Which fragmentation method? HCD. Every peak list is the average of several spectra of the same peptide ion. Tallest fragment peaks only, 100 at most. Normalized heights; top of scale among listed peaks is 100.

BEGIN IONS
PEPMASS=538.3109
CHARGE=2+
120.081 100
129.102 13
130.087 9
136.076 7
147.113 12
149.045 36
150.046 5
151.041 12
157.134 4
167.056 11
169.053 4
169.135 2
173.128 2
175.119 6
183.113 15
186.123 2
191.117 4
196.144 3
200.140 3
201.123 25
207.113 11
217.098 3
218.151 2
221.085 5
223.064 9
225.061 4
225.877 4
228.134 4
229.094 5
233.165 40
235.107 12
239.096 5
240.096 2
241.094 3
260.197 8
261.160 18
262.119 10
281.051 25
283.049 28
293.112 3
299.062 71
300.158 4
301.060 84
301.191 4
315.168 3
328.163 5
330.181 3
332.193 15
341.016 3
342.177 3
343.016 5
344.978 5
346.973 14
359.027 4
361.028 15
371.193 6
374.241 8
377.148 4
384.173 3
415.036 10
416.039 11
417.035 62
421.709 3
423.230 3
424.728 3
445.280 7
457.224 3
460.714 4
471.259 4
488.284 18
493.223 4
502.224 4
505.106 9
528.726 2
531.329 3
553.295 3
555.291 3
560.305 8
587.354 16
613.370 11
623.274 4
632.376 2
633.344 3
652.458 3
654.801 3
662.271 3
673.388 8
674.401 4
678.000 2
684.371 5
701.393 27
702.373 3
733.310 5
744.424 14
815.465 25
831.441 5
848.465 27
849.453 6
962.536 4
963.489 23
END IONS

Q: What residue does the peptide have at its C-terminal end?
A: Lysine (K).

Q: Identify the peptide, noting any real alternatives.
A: LFAALDINAK, probability 0.99

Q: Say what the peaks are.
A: y1 at 147.113, y2 at 218.151, y4 at 445.280, y5 at 560.305, y6 at 673.388, y8 at 815.465, y9 at 962.536, b2 at 261.160, b7 at 744.424, y1-H2O at 129.102, y1-NH3 at 130.087, y2-H2O at 200.140, y2-NH3 at 201.123, y3-NH3 at 315.168, a2 at 233.165, internal ALD at 300.158, internal AALD at 371.193, immonium F at 120.081, y6 13C at 674.401

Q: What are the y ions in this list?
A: y1, y2, y4, y5, y6, y8 and y9.

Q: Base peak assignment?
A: m/z 120.081 is identified as immonium F, representing the immonium ion of phenylalanine.